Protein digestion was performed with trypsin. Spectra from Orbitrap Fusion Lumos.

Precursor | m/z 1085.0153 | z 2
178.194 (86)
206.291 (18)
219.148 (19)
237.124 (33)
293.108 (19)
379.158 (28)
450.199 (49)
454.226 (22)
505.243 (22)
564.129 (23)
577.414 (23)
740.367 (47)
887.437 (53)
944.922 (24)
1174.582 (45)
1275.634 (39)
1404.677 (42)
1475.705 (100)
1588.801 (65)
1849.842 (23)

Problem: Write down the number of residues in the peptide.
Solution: Length: 19 residues.

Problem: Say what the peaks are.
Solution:
- 740.367: y6
- 887.437: y7 +F
- 1174.582: y10 +STV
- 1275.634: y11 +T
- 1404.677: y12 +E
- 1475.705: y13 +A
- 1588.801: y14 +L
- 379.158: b3 +TYN
- 450.199: b4 +A
- 237.124: a2

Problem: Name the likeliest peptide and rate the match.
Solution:
  TYNAMLAETSTVFHQNDVK - 0.99

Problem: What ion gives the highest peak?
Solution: m/z: 1475.705 | Ion: y13 | Description: the last 13 residues (AETSTVFHQNDVK), charge 1+

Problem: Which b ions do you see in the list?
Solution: b3 and b4.